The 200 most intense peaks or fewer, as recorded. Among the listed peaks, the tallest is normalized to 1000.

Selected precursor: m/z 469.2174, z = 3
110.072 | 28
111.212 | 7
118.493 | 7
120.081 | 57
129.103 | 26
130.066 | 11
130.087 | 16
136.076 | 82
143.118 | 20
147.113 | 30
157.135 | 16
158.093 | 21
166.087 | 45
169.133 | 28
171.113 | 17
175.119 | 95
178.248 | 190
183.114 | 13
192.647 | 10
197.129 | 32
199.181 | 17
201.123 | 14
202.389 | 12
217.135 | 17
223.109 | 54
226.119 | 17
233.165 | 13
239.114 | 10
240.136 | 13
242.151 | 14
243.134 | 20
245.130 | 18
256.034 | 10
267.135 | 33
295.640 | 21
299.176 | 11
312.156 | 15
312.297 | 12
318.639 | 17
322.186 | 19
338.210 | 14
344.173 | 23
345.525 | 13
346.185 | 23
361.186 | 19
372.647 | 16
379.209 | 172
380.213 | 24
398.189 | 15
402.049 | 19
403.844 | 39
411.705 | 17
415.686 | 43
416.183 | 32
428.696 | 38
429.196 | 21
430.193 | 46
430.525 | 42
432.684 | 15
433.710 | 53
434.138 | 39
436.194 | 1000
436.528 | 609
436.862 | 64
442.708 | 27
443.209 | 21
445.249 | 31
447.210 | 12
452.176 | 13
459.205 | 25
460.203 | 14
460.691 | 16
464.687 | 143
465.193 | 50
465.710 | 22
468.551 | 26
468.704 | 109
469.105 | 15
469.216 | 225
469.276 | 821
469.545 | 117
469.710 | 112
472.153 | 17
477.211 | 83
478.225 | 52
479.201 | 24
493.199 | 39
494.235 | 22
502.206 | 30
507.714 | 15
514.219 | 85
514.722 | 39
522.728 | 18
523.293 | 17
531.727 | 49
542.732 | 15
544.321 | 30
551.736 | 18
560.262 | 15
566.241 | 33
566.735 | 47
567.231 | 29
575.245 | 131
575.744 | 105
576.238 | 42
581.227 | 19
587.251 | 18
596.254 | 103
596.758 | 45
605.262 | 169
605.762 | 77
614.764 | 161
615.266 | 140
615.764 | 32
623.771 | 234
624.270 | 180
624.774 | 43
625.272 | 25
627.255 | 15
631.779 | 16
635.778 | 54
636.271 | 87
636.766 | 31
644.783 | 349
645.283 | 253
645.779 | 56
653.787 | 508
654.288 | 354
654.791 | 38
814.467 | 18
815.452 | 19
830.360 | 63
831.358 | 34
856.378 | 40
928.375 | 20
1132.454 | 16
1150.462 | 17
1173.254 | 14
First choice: VPFVHFFDGFR + a calcium ion in place of two protons (+37.947 Da) (site open)
Certainty: fairly confident, 90%
Not ruled out: none close
What each peak is:
y1	175.12
y2	322.19
y3	379.21
y8^2	531.73
y9^2	605.26
y9^3	403.84
y10^2	653.79
y10^3	436.19
b2	197.13
b8^2	514.22
b9^2	542.73
y1-NH3	158.09
y9-H2O^2	596.25
y10-H2O^2	644.78
a2	169.13
precursor^3	469.22
immonium H	110.07
immonium F	120.08
y3 isotope	380.21
y10^3 isotope	436.53
y10^3 2nd isotope	436.86
b8^2 isotope	514.72
y9-H2O^2 isotope	596.76
y9^2 isotope	605.76
y10-H2O^2 isotope	645.28
y10-H2O^2 2nd isotope	645.78
y10^2 isotope	654.29
y10^2 2nd isotope	654.79

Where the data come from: Sample source (organism): Moorella thermoacetica ATCC 39073. Conditions of this sample: strain: ATCC 39073. Protease for the digest: trypsin. Fragmentation was carried out by HCD, with Orbitrap Fusion Lumos as the instrument.